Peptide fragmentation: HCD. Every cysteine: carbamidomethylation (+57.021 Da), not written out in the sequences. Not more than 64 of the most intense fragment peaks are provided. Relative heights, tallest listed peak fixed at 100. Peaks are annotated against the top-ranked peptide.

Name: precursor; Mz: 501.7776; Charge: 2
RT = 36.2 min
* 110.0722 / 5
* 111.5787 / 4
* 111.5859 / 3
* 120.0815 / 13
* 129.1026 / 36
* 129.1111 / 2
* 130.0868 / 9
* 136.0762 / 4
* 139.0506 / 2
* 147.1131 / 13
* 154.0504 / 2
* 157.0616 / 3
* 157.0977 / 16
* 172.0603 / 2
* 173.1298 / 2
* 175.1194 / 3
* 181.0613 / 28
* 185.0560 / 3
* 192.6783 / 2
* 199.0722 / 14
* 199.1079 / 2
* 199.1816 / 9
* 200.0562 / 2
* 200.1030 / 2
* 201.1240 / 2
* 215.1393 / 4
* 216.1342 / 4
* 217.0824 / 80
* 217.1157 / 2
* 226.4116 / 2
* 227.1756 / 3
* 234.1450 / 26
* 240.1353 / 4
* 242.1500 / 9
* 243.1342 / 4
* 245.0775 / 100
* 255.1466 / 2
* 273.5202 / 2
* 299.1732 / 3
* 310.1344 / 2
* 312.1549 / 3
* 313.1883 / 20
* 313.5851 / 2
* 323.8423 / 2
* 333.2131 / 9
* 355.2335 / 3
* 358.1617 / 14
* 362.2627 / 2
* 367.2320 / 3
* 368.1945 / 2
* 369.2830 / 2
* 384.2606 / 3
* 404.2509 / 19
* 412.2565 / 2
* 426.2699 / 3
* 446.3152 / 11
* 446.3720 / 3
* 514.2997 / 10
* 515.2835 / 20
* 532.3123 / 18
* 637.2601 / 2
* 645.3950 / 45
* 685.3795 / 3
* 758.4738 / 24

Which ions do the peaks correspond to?
147.1131 y1 +K, 234.1450 y2 +S, 333.2131 y3 +V, 404.2509 y4 +A, 532.3123 y5 +Q, 645.3950 y6 +L, 758.4738 y7 +L, 245.0775 b2 +DE, 358.1617 b3 +L, 129.1026 y1-H2O, 130.0868 y1-NH3, 216.1342 y2-H2O, 217.1157 y2-NH3, 514.2997 y5-H2O, 515.2835 y5-NH3, 217.0824 a2, 199.1816 LL-CO internal, 200.1030 QA internal, 215.1393 EL-CO internal, 227.1756 LL internal, 242.1500 LQ internal, 243.1342 EL internal, 299.1732 QAV internal, 313.1883 LQA internal, 355.2335 LLQ internal, 412.2565 LQAV internal, 426.2699 LLQA internal

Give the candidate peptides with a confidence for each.
DELLQAVSK [firm]

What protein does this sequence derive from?
Zinc finger protein 829 (ZNF829, Q3KNS6), residues 24 to 32.

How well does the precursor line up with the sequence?
Calc. m/z 501.7769, error +1.3 ppm.

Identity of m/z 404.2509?
The peak at m/z 404.2509 is the ion y4, which here means the last 4 residues (AVSK), charge 1+.